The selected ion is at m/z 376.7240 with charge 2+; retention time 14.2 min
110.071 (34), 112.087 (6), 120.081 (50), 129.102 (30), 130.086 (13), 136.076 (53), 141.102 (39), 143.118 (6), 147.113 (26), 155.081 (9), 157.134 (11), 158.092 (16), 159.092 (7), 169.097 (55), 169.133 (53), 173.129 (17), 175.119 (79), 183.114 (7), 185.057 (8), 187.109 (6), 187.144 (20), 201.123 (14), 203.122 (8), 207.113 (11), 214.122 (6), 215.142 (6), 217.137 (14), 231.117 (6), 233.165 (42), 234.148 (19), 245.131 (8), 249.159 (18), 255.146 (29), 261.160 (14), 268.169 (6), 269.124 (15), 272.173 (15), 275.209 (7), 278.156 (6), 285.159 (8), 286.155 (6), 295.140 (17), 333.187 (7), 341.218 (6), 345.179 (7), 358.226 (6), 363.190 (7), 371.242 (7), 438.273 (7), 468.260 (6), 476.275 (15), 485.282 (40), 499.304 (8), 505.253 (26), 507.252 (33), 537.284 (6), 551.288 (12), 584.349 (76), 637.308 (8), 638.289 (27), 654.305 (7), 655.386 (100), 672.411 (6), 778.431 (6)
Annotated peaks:
y1	175.119
y2	272.173
y3	371.242
y4	485.282
y5	584.349
y6	655.386
b2	169.097
b3	268.169
y1-NH3	158.092
y2-NH3	255.146
y4-NH3	468.260
a2	141.102
Imm-R-NH3	112.087
Best candidate: PAVNVPR
Reliability: very high
Alternatives: none found
Mods: none; Theoretical neutral mass: 751.4341 Da; Error: -0.8 ppm; Backbone bonds with an ion: 6 of 6

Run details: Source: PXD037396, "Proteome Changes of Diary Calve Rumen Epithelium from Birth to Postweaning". Sampled organism(s): Bos taurus. Conditions of this sample: strain: Holstein; material: rumen epithelium. The proteins were cleaved with trypsin. Instrument: Q Exactive HF; fragmentation: HCD.